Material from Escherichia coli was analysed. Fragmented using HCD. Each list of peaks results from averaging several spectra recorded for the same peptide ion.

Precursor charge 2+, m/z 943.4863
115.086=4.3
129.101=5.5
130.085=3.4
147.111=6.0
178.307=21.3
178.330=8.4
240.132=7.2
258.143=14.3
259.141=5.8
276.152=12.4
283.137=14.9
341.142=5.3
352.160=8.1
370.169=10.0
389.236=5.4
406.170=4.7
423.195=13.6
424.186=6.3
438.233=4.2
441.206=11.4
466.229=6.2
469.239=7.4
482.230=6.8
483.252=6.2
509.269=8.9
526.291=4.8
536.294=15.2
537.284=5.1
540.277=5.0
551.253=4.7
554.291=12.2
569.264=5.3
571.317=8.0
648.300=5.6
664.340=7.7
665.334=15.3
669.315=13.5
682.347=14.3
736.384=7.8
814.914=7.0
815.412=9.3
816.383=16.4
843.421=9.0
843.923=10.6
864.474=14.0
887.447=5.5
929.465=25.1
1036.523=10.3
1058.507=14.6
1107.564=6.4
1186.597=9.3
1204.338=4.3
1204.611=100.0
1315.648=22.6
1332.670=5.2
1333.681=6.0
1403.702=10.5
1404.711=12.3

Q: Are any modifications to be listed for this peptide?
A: No, none to report.

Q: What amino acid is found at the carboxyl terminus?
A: The residue is lysine (K).

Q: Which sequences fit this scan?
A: LSGPQAQPAGDKAEFIEK
Chance of being right: 0.99

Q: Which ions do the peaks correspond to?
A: 147.111 is y1, 276.152 is y2, 389.236 is y3, 736.384 is y6, 864.474 is y7, 1036.523 is y9, 1107.564 is y10, 1204.611 is y11, 1332.670 is y12, 1403.702 is y13, 814.914 is y15^2, 843.421 is y16^2, 258.143 is b3, 483.252 is b5, 554.291 is b6, 682.347 is b7, 129.101 is y1-H2O, 130.085 is y1-NH3, 1186.597 is y11-H2O, 1315.648 is y12-NH3, 240.132 is b3-H2O, 466.229 is b5-NH3, 664.340 is b7-H2O, 526.291 is a6, 283.137 is int GPQ, 341.142 is int PAGD, 370.169 is int SGPQ, 469.239 is int PAGDK, 540.277 is int PAGDKA, 815.412 is y15^2+i, 843.923 is y16^2+i, 1333.681 is y12+i, 1404.711 is y13+i

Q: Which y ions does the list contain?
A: y1, y2, y3, y6, y7, y9, y10, y11, y12, y13, y15 and y16.

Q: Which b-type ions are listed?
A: b3, b5, b6 and b7.

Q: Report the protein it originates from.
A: 6-phosphogluconate dehydrogenase, decarboxylating (gnd, P00350), residues 303 to 320.

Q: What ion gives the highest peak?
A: The signal at m/z 1204.611 is annotated y11: the last 11 residues (PAGDKAEFIEK), charge 1+.